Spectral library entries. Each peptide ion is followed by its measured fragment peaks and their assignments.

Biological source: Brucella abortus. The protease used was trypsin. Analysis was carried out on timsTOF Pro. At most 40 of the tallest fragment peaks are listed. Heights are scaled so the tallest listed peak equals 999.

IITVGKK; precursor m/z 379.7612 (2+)
199.182 26 a2
241.163 33
267.191 19
275.196 53
275.208 74 y2
281.170 22
285.192 24 internal VGK
286.194 32
313.670 22
314.217 53 y6-H2O^2
314.232 22
324.204 25
328.211 24
328.223 32 b3
332.229 363 y3
342.141 54
347.165 21
350.196 19
355.198 37
371.228 19 internal ITVG
386.244 25 internal TVGK
401.239 29
404.261 27
431.299 308 y4
479.303 37
488.317 38
489.280 52
490.328 29
497.322 20
514.336 87 y5-H2O
519.314 33
532.346 999 y5
542.327 60
590.320 54
613.421 24
627.421 46 y6-H2O
632.400 41
645.431 370 y6
645.454 21
661.364 61
Chance of being right: 0.99

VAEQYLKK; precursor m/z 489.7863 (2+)
240.096 44 internal EQ-H2O
258.107 75 internal EQ
329.149 109 internal AEQ
362.204 54
379.231 44
387.208 111
393.226 44
395.725 68 y6-H2O^2
396.232 74
403.163 118 internal EQY-H2O
404.729 82 y6^2
405.218 96
405.236 106
421.174 105 internal EQY
422.743 109
423.177 50
431.741 58 y7-NH3^2
453.246 106
454.726 58
460.262 131
461.258 55
464.221 101
474.205 55
483.272 58
492.210 112 internal AEQY
506.261 48
511.269 44
534.253 73
551.362 257 y4
560.296 48
587.353 91
662.357 52
662.396 305 y5-NH3
679.416 204 y5
688.426 59
790.445 155 y6-H2O
808.456 848 y6
808.483 56
861.468 120 y7-H2O
879.498 999 y7
Chance of being right: 0.99

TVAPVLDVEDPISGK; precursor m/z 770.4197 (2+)
229.155 34
291.162 34 y3
292.163 40
292.176 30
341.216 30
345.147 32
415.200 42
430.045 36
469.283 35
470.224 26
501.303 142 y5
502.279 25
506.190 41
550.518 25
559.764 28
564.141 35
576.355 26
578.924 25
587.820 27
616.337 55 y6
635.830 63
663.303 77
670.359 91 y13^2
670.860 188
671.365 264
678.417 26
745.369 104 y7
746.389 30
839.414 37
844.446 43 y8
845.422 30
851.428 25
958.532 30
959.471 163 y9
1072.564 82 y10
1110.453 50
1172.611 25
1268.660 151
1268.679 999 y12
1340.723 29
Chance of being right: 0.99

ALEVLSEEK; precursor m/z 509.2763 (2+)
243.134 27 internal LE
258.134 37
276.154 109 y2
280.669 29
282.114 29
286.136 32
313.157 28
314.173 42 b3
315.175 54
330.170 30
383.227 50
386.242 40
387.188 169 y3-H2O
394.214 38
405.199 55 y3
413.241 34 b4
431.213 41
435.672 47
442.198 29
452.254 29
459.209 47 internal LSEE
470.707 62
473.295 29
492.229 366 y4
502.271 39
558.277 109
573.332 32
585.350 28
587.300 214 y5-H2O
605.315 536 y5
629.213 33
704.382 714 y6
705.327 28
808.341 28
815.417 345 y7-H2O
833.382 31
833.424 999 y7
833.467 139
837.412 29
946.502 49 y8
Chance of being right: 0.99